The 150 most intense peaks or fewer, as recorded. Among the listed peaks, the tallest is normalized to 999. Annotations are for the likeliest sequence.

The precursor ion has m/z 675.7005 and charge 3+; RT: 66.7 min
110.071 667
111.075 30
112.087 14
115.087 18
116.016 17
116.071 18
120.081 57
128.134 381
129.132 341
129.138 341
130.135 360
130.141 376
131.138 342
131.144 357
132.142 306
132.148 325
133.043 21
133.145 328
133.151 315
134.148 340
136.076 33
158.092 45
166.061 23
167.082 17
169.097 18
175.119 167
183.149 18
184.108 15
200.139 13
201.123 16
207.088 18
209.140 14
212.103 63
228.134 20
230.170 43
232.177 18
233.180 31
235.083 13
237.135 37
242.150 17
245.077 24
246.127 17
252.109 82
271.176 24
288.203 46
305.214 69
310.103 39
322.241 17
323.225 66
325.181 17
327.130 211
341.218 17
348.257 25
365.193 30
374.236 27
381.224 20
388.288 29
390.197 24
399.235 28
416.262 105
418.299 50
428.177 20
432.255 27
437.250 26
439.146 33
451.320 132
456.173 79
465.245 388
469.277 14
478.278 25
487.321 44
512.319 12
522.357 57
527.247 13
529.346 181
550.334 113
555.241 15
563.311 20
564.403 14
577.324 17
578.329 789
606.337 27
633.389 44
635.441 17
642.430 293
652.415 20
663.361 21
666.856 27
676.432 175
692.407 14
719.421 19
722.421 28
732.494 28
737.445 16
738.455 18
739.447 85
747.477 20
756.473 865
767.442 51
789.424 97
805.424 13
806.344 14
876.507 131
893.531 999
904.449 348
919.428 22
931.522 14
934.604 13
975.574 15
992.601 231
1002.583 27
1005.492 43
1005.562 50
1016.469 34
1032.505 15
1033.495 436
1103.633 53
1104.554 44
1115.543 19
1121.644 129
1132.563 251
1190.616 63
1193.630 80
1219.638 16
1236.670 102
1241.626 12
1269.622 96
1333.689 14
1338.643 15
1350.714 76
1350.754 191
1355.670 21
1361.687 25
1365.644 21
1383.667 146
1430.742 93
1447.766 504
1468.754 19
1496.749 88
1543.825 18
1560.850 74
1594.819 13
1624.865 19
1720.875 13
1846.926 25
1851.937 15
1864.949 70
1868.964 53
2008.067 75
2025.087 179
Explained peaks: 175.119: y1 +R, 288.203: y2 +L, 416.262: y3 +Q, 529.346: y4 +I, 642.430: y5 +L, 756.473: y6 +N, 893.531: y7 +H, 992.601: y8 +V, 1121.644: y9 +E, 1236.670: y10 +D, 1350.714: y11 +N, 1447.766: y12 +P, 1560.850: y13 +L, 465.245: b1 +[TMTpro]-C[Carbamidomethyl], 578.329: b2 +L, 789.424: b4 +PN, 904.449: b5 +D, 1033.495: b6 +E, 1132.563: b7 +V, 1269.622: b8 +H, 1383.667: b9 +N, 1496.749: b10 +L, 805.424: b11^2 +I, 158.092: y1-17, 271.176: y2-17, 399.235: y3-17, 512.319: y4-17, 739.447: y6-17, 876.507: y7-17, 975.574: y8-17, 1103.633: y9-18, 1219.638: y10-17, 1333.689: y11-17, 666.856: y11-18^2, 1430.742: y12-17, 1543.825: y13-17, 1016.469: b6-17, 1115.543: b7-17, 1365.644: b9-18, 1720.875: b12-17, 437.250: a1, 550.334: a2, 1241.626: a8, 1355.670: a9, 1468.754: a10, 2025.087: precursor, 184.108: internal-PN-28, 200.139: internal-NL-28, 209.140: internal-VH-28, 212.103: internal-PN, 228.134: internal-NL, 237.135: internal-VH, 242.150: internal-IQ, 245.077: internal-DE, 252.109: internal-HN, 327.130: internal-PND, 341.218: internal-NLI, 365.193: internal-HNL, 456.173: internal-PNDE, 469.277: internal-NLIQ, 478.278: internal-HNLI, 555.241: internal-PNDEV, 110.071: imm H, 112.087: imm R-17, 133.043: imm C(cam), 305.214: intact tag, 128.134: reporter, 129.132: reporter, 129.138: reporter, 130.135: reporter, 130.141: reporter, 131.138: reporter, 131.144: reporter, 132.142: reporter, 132.148: reporter, 133.145: reporter, 133.151: reporter, 134.148: reporter, 111.075: imm H 13C
Leading candidate: [TMTpro]-C[Carbamidomethyl]LPNDEVHNLIQLR
Confidence in the match: high
Molecular formula: C81[13C]7H146N24[15N]2O26S; Share of listed intensity explained: 84%; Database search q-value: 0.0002; Species: Rattus norvegicus

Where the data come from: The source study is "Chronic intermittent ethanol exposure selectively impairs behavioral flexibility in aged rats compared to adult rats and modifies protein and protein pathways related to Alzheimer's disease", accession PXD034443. The sample originates from Rattus norvegicus. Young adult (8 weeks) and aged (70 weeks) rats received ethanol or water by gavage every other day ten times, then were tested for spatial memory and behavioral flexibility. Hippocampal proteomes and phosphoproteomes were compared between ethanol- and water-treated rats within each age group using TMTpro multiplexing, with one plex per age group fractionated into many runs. Sample details: material: hippocampus; time: aged (70 weeks old at start); tmt mix: ethanol gavage and water gavage rats; fraction: 1. Digest: trypsin. Source instrument: Q Exactive HF.